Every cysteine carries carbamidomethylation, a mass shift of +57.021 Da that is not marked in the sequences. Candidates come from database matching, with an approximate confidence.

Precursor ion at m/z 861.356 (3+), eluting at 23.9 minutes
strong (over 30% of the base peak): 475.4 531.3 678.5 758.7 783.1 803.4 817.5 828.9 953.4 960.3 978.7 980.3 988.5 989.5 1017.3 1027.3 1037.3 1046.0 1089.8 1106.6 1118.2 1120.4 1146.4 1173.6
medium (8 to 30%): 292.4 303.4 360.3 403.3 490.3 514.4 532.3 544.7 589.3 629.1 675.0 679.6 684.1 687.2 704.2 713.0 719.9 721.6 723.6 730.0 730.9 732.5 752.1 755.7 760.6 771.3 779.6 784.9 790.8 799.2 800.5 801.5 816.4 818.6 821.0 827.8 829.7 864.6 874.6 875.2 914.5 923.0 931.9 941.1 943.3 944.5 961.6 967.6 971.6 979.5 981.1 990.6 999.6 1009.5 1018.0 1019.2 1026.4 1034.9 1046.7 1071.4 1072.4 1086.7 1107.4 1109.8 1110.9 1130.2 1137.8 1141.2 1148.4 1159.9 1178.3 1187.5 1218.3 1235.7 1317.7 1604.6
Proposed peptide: GYAGGSGGGGGGGGGGGGGGGQQNWM(ox)QNNR
Certainty: very high
Modifications: oxidation on M26
Calculated monoisotopic mass: 2581.0497 Da
Explained intensity: 35%
Bond coverage: 14 of 29
Residues whose order the peaks leave open: G1-A3, G4-G7, G18-Q22, N28-R30
Annotation: b3+ 292.4, y3+ 403.3, b14++ or b6-H2O+ 475.4, y4-NH3+ 514.4, y4+ 531.3, b18++ or b8-H2O+ 589.3, b21++ or y11++ 675.0, y5+ 678.5, y5+ 13C 679.6, b10+ 721.6, b22-H2O++ 730.0, y16++ 817.5, y6+ 864.6, y18++ 874.6, y20++ 931.9, b25++ 953.4, y21++ 960.3, y7+ 978.7, y7+ 13C 979.5, y22++ 988.5, y23++ 1017.3, b26++ 1026.4, y8+ 1106.6, y8+ 13C 1107.4, b17+ 1120.4, y27++ 1146.4, b23+ 1604.6

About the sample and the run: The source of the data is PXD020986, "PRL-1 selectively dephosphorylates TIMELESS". In terms of species, the sample is from Drosophila melanogaster. Experimental condition: strain: S2; material: cells, immunoprecipitated gel band. Protein cleavage by trypsin. Instrument = LTQ Orbitrap Elite; fragmentation = CID. Fragment m/z values are accurate only to about 0.5.